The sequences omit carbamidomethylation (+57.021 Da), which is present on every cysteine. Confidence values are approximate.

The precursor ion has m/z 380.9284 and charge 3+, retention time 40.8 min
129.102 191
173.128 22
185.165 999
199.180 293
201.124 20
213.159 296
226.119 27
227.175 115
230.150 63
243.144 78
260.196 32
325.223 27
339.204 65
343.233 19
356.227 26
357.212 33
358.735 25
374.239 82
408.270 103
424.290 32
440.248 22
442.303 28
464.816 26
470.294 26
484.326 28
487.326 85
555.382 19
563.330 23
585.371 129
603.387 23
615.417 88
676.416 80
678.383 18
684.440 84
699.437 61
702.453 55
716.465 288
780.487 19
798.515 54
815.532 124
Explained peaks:
mz,ion
260.20,y2
374.24,y3
487.33,y4
615.42,y5
716.47,y6
358.74,y6^2+
815.53,y7
408.27,y7^2+
464.82,y8^2+
213.16,b2
356.23,y3-18
357.21,y3-17
470.29,y4-17
699.44,y6-17
185.17,a2
173.13,int VT-28
199.18,int LI-28
201.12,int VT
227.18,int LI
230.15,int TK
243.14,int NK
325.22,int TKL-18
343.23,int TKL
442.30,int IVTK
484.33,int KLNK
Proposed sequence: VLIVTKLNKI (confidence 0.99)
Calculated mass: 1139.7642 Da | Precursor error: -0.7 ppm | Explained intensity: 78% | Cleavages seen: 7 of 9 | From protein: Dynein axonemal assembly factor 10 (DNAAF10, Q96MX6) | Protein's organism: Homo sapiens | Observed mass: 1139.763 Da

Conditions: The sample derives from Homo sapiens. The experiment used HCD for fragmentation.